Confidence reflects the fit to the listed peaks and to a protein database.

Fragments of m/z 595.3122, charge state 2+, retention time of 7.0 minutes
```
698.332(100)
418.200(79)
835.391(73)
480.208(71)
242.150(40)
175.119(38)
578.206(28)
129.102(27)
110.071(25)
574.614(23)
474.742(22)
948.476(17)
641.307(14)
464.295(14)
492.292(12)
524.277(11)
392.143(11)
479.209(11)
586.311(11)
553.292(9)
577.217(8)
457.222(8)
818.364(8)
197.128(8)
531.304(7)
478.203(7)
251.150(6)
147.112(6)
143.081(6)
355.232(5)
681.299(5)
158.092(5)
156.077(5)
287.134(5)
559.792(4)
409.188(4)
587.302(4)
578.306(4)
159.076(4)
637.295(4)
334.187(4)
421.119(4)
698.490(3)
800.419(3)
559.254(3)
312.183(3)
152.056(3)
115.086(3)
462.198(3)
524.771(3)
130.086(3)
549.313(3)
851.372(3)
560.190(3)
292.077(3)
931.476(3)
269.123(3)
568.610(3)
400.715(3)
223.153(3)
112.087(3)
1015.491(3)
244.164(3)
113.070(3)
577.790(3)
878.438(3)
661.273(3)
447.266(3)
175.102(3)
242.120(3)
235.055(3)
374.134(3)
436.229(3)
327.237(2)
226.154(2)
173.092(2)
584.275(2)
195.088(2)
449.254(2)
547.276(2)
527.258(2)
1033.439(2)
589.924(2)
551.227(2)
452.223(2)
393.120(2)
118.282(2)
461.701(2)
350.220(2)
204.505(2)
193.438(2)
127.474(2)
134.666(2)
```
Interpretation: AAVLHGGGTNHR (0.99)
Mods: none
Mass error: -1.1 ppm
Explained intensity: 60%
Backbone bonds with an ion: 8 of 11
Protein: Probable nicotinate-nucleotide pyrophosphorylase [carboxylating] (Amuc_1263, B2URK3)
Protein positions: 147-158
Precursor neutral mass: 1188.610 Da
Residues whose order the peaks leave open: G7-N10
Ions assigned: imm. H (110.071), imm. R-17 (112.087), a2 (115.086), b2 (143.081), y1-17 (158.092), int GT (159.076), y1 (175.119), int HG (195.088), int LH-28 (223.153), b3 (242.150), int LH (251.150), y2 (312.183), a4 (327.237), int VLH (350.220), b4 (355.232), y3-17 (409.188), y8^2+ (418.200), a5 (464.295), y9^2+ (474.742), b5 (492.292), y10^2+ (524.277), b6-18 (531.304), b6 (549.313), y11^2+ (559.792), prec-18^2+ (586.311), y6 (641.307), y7-17 (681.299), y7 (698.332), y8-17 (818.364), y8 (835.391), b10 (878.438), y9 (948.476)

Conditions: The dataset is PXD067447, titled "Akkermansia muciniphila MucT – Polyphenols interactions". The origin of the sample is Akkermansia muciniphila ATCC BAA-835. The sample: strain: MucT (ATCC BAA-835); material: cells; medium: basal medium; treatment: vehicle control; time: 21 h. Proteolytic enzyme: trypsin. Precursors were fragmented using HCD; instrument: Orbitrap Exploris 480.